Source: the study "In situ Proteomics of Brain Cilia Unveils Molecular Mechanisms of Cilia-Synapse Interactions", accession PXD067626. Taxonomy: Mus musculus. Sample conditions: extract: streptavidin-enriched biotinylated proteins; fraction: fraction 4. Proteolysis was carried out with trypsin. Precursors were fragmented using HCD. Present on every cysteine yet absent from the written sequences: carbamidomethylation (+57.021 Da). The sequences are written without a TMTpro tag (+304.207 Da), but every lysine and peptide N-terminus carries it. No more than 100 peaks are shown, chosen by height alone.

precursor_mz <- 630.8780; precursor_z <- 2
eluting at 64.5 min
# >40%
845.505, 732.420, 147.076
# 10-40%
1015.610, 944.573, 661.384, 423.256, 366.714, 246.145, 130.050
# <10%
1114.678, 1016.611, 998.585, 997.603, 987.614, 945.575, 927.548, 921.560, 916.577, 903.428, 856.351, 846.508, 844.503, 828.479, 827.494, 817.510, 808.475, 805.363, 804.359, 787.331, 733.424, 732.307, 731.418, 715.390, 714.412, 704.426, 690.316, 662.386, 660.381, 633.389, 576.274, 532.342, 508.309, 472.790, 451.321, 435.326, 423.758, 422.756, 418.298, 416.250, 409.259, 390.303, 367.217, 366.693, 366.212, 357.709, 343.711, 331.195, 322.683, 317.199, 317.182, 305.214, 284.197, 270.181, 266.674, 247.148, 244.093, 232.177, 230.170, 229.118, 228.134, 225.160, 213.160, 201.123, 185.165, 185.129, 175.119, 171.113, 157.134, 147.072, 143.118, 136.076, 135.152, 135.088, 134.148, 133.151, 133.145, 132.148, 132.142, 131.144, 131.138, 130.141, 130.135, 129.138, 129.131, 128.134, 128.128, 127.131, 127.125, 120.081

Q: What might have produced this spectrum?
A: INEAIVAVQ [very high]

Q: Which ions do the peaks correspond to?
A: 127.13 reporter; 127.13 reporter; 128.13 reporter; 128.13 reporter; 129.13 reporter; 129.14 reporter; 130.14 reporter; 130.14 reporter; 131.14 reporter; 131.14 reporter; 132.14 reporter; 132.15 reporter; 133.15 reporter; 133.15 reporter; 134.15 reporter; 135.15 reporter; 143.12 internal-VA-CO; 147.08 y1; 157.13 internal-AI-CO; 171.11 internal-VA; 185.13 internal-AI; 185.17 internal-IV-CO; 213.16 internal-IV; 228.13 y2-H2O; 229.12 y2-NH3; 244.09 internal-NE; 246.15 y2; 247.15 y2 M+1; 270.18 internal-VAV; 284.20 internal-AIV; 305.21 cleaved tag; 317.18 y3; 390.30 a1; 416.25 y4; 418.30 b1; 532.34 b2; 633.39 a3; 661.38 b3; 662.39 b3 M+1; 704.43 a4; 714.41 b4-H2O; 715.39 b4-NH3; 732.42 b4; 733.42 b4 M+1; 817.51 a5; 827.49 b5-H2O; 828.48 b5-NH3; 845.51 b5; 846.51 b5 M+1; 916.58 a6; 927.55 b6-NH3; 944.57 b6; 945.58 b6 M+1; 987.61 a7; 997.60 b7-H2O; 998.59 b7-NH3; 1015.61 b7; 1016.61 b7 M+1; 1114.68 b8

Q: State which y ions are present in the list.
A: y1, y2, y3 and y4.